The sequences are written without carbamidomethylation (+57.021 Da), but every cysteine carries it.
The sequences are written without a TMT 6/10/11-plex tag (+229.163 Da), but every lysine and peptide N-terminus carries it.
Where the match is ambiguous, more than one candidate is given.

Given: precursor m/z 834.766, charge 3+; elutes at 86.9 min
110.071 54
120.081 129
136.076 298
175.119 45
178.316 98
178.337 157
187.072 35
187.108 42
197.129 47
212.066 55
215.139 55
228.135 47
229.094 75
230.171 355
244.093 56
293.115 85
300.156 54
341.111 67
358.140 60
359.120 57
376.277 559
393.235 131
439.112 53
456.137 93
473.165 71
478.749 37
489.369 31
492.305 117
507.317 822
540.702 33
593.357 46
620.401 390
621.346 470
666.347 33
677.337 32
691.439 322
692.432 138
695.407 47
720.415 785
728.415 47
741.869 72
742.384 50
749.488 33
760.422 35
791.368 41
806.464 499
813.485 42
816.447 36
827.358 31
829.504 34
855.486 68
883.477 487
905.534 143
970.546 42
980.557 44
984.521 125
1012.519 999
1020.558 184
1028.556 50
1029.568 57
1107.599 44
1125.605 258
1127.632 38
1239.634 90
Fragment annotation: 136.076 imm. Y; 187.072 internal DA; 228.135 internal IN; 229.094 internal NN; 230.171 tag ion; 244.093 internal NE; 293.115 internal YE; 300.156 internal DAL; 341.111 internal NED-H2O; 359.120 internal NED; 376.277 y1; 393.235 b1; 473.165 internal NNED; 492.305 b2; 507.317 y2; 620.401 y3; 621.346 b3; 691.439 y4; 720.415 b4; 806.464 y5; 855.486 a5; 883.477 b5; 905.534 y6; 984.521 a6; 1012.519 b6; 1020.558 y7; 1107.599 b7-H2O; 1125.605 b7
Best hit: YVEVYEINNEDVDALMK - very strong
Modified residues: only the fixed ones
Molecular formula: C106[13C]8H178N22[15N]2O36S
Theoretical neutral mass: 2501.2765 Da
Explained intensity: 79%
Backbone bonds with an ion: 14 of 16
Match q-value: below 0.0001
Stretches of unproven order: N8-E10

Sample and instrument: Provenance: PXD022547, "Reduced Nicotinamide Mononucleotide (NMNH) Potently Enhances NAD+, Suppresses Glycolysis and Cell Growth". Sample organism: Homo sapiens. Experimental condition: material: cultured cells. The proteins had been digested by trypsin. Note that the data were acquired on Orbitrap Fusion Lumos with HCD fragmentation.